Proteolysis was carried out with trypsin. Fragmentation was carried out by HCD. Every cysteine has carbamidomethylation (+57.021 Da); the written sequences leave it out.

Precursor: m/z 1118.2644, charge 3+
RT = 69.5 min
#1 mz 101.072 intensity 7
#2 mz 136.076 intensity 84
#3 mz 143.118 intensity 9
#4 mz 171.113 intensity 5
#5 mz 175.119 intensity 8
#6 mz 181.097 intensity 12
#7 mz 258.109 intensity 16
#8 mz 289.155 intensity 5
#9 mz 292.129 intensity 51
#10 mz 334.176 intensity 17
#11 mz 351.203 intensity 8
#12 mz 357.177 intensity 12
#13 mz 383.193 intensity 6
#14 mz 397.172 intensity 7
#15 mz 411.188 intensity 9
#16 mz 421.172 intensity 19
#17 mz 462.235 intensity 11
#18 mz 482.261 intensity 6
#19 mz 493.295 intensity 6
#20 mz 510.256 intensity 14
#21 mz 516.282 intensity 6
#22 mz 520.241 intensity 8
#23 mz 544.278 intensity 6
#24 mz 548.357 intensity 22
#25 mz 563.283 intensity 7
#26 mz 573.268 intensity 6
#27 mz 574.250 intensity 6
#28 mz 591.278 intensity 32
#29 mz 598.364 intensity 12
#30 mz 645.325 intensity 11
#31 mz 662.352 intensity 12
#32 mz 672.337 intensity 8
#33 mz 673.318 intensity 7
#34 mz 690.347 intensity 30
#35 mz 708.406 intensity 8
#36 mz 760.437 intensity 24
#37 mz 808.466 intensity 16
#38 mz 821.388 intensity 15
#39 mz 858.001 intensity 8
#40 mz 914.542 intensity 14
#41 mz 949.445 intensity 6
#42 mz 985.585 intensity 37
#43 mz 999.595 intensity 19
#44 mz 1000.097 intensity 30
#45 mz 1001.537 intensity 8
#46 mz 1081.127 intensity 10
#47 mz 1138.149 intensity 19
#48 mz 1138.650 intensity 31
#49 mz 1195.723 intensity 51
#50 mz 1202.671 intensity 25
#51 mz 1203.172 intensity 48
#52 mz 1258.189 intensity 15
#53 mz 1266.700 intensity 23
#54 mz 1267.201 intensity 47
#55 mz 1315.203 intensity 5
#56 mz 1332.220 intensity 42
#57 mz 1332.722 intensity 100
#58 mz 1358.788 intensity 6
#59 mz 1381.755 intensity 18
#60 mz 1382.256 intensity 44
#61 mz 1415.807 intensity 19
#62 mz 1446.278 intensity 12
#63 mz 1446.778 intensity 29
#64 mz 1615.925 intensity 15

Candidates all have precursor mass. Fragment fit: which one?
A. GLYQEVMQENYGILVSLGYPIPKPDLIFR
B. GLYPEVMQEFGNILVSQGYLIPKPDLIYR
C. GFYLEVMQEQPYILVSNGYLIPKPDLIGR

A, namely GLYQEVMQENYGILVSLGYPIPKPDLIFR. Compare the matched b and y ions: 29 for A, 3 for B and 1 for C.

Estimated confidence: 0.99
Peaks accounted for:
101.072,immonium Q
136.076,immonium Y
143.118,a2
171.113,b2
175.119,y1
258.109,int QE
292.129,int YQ
334.176,b3
357.177,int QEV
421.172,int YQE
462.235,b4
493.295,y8 2+
520.241,int YQEV
548.357,y4
563.283,a5
573.268,b5-H2O
574.250,b5-NH3
591.278,b5
598.364,y10 2+
662.352,a6
672.337,b6-H2O
673.318,b6-NH3
690.347,b6
708.406,y12 2+
760.437,y6
808.466,y14 2+
821.388,b7
858.001,y15 2+
914.542,y16 2+
949.445,b8
985.585,y8
999.595,y18 2+
1000.097,y18 2+ isotope
1081.127,y19 2+
1138.149,y20 2+
1138.650,y20 2+ isotope
1195.723,y10
1202.671,y21 2+
1203.172,y21 2+ isotope
1258.189,y22-NH3 2+
1266.700,y22 2+
1267.201,y22 2+ isotope
1332.220,y23 2+
1332.722,y23 2+ isotope
1358.788,y11
1381.755,y24 2+
1382.256,y24 2+ isotope
1415.807,y12
1446.278,y25 2+
1446.778,y25 2+ isotope
1615.925,y14